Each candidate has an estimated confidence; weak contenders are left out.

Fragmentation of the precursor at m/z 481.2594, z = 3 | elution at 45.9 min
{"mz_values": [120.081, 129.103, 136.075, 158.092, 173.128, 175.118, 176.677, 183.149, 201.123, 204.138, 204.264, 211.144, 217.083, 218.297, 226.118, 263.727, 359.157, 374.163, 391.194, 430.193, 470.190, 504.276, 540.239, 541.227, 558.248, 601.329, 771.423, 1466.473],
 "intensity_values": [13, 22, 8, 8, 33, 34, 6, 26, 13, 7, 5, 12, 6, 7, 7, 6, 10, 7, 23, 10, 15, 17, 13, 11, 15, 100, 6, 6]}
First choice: QATDAALAVPLSER [0.90]
Mods: none; Monoisotopic mass: 1440.7573 Da; Bonds covered: 5 of 13; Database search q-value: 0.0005; Protein match: FAD-linked oxidoreductase fmqD (fmqD, Q4WLW6); Protein positions: 389-402; Observed mass: 1440.756 Da; Order not shown by the fragments: Q1-A6, L7-V9, S12-E13
Fragment assignments: y1-NH3 = 158.092, int LS-CO = 173.128, y1 = 175.118, int PL-CO = 183.149, int LS = 201.123, int PL = 211.144, int TD = 217.083, int ATDA = 359.157, y3-NH3 = 374.163, y3 = 391.194, b5-NH3 = 470.190, y4 = 504.276, b6-H2O = 540.239, b6-NH3 = 541.227, b6 = 558.248, y5 = 601.329

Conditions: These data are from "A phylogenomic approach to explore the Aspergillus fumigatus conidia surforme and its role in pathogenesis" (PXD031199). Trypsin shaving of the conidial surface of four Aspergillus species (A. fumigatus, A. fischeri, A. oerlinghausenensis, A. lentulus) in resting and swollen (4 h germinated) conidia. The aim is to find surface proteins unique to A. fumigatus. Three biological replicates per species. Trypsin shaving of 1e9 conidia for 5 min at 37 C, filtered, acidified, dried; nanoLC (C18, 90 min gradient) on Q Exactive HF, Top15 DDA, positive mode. The sample: material: conidial surface peptides (trypsin shaving); medium: potato dextrose agar. The proteins underwent trypsin digestion. The experiment used Q Exactive HF as its mass spectrometer.